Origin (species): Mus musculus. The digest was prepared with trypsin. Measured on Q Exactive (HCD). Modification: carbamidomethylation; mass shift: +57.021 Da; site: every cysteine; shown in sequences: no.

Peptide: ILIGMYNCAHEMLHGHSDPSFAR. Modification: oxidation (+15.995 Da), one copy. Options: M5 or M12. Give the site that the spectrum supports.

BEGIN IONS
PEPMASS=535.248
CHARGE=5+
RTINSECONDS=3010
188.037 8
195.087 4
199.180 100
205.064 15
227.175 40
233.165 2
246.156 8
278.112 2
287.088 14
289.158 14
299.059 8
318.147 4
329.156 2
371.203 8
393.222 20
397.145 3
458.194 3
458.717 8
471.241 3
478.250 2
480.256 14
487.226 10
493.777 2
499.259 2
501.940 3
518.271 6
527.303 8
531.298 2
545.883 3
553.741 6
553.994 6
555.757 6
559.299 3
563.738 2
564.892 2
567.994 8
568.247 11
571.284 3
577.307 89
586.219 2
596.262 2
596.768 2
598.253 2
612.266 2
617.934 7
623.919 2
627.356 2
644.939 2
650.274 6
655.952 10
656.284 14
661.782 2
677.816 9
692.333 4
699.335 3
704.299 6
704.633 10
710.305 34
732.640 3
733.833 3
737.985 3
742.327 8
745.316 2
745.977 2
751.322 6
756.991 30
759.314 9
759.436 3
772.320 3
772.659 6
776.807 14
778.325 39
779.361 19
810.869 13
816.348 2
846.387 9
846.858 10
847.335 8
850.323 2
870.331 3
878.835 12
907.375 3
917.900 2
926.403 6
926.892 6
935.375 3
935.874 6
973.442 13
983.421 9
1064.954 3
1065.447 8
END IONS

The site that agrees with y17³⁺ at 655.952, y18³⁺ at 710.305 and y14²⁺ at 810.869 is M5 and not M12. The modified residue is M5: ILIGM(ox)YNCAHEMLHGHSDPSFAR.

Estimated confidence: near certain, 99%
Ion assignments: int(HG) 195.087, a2 199.180, int(GM(ox)) 205.064, b2 227.175, y2 246.156, int(YN) 278.112, y5²⁺ 289.158, int(IGM(ox)) 318.147, y3 393.222, int(GHSD) 397.145, y8²⁺ 458.717, y4 480.256, y9²⁺ 487.226, y10²⁺ 555.757, y5-H2O 559.299, y5 577.307, y16³⁺ 617.934, y17³⁺ 655.952, y17³⁺ 13C 656.284, y12²⁺ 677.816, y6 692.333, y18³⁺ 710.305, y13-NH3²⁺ 733.833, y19³⁺ 759.314, y20³⁺ 778.325, y7 779.361, y14²⁺ 810.869, y15²⁺ 846.387, y16²⁺ 926.403, y9 973.442, y17²⁺ 983.421, y18²⁺ 1064.954